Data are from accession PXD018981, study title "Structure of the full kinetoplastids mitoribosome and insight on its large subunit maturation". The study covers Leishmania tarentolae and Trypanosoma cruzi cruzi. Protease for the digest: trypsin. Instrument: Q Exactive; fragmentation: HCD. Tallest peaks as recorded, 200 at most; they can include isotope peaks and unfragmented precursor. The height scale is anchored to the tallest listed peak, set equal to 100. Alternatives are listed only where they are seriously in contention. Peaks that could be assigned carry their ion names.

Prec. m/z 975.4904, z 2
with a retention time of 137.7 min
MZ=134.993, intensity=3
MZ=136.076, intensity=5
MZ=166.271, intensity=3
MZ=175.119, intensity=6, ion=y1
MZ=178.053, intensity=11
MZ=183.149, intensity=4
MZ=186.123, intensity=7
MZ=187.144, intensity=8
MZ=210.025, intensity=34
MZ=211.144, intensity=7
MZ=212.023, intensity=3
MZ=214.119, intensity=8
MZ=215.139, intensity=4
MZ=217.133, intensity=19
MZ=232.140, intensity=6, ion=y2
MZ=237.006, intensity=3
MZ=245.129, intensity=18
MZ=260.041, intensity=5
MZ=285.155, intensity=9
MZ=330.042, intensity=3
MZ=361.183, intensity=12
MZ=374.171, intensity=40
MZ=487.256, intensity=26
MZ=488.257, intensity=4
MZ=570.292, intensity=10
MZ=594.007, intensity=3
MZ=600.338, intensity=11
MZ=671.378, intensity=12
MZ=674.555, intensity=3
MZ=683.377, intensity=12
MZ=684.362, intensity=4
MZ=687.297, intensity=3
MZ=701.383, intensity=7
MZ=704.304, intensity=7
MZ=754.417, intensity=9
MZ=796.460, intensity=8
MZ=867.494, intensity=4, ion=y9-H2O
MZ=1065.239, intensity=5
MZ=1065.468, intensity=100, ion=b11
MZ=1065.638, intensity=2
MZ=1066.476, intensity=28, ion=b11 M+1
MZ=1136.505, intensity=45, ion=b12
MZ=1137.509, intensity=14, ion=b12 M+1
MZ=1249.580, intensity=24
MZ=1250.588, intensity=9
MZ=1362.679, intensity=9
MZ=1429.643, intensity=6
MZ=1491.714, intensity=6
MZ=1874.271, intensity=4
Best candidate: SGTSATMVKSDAAKTPANGR
Probability correct: 60%